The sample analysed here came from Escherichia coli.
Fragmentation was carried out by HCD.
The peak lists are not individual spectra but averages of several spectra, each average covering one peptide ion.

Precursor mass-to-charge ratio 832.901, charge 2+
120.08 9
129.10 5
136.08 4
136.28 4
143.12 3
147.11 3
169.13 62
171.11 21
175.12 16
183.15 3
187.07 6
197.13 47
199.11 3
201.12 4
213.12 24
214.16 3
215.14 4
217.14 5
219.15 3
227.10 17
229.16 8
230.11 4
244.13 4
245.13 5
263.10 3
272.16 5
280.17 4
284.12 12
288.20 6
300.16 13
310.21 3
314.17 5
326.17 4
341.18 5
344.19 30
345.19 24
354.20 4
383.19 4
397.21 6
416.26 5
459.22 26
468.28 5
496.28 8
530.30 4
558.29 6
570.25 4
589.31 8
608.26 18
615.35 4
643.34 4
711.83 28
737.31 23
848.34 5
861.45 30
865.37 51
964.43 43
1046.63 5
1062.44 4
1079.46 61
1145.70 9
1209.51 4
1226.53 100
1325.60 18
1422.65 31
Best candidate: LGEPVFDVQEC[Dioxidation]QIR - 90%
PTMs: dioxidation on C11
Calculated monoisotopic mass: 1663.7876 Da
Cleavages seen: 8 of 13
From protein: DNA-directed RNA polymerase subunit beta (rpoB, P0A8V2)
Position in protein: 75-88
Organism: Escherichia coli
Residues the ladder does not order: L1-G2, D7-C11
Explained peaks: y1 at 175.12 | y2 at 288.20 | y3 at 416.26 | b2 at 171.11 | b3 at 300.16 | b4 at 397.21 | b5 at 496.28 | b6 at 643.34 | a2 at 143.12 | a3 at 272.16 | a5 at 468.28 | a6 at 615.35 | imm F at 120.08